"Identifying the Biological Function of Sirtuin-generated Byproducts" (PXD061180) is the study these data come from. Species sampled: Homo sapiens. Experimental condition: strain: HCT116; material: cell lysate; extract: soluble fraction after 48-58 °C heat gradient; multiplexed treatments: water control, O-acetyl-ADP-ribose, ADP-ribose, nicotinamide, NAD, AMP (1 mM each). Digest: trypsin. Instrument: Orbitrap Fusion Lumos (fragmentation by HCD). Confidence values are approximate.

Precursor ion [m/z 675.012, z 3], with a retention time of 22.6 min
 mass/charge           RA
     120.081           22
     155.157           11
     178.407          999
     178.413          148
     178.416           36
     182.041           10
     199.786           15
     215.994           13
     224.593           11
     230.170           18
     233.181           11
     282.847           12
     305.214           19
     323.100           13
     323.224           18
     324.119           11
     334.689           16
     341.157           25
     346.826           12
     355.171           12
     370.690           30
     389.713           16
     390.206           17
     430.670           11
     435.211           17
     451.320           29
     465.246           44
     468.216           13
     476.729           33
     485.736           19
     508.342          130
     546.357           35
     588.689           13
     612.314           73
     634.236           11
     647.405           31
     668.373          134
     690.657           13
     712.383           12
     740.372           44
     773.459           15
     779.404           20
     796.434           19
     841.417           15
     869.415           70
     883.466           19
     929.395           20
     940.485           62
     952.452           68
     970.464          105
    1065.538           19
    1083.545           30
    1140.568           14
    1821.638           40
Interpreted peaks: 120.081 immonium F | 305.214 intact tag | 334.689 y3++ | 390.206 y4-NH3++ | 451.320 y1 | 465.246 b1 | 508.342 y2 | 612.314 b2 | 668.373 y3 | 712.383 a3 | 740.372 b3 | 779.404 y4-NH3 | 796.434 y4 | 841.417 a4 | 869.415 b4 | 883.466 y5 | 940.485 y6 | 952.452 b5-H2O | 970.464 b5 | 1065.538 b6-H2O | 1083.545 b6 | 1140.568 b7
First choice: (tmtpro)-C(cam)FQETIGSQC(cam)GK(tmtpro)
Assignment confidence: 99%
Monoisotopic mass: 2022.0160 Da
Explained intensity: 37%
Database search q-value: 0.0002
Protein match: Latent-transforming growth factor beta-binding protein 1 (LTBP1, Q14766)
Location: 559-570
Taxon: Homo sapiens
Measured neutral mass: 2022.014 Da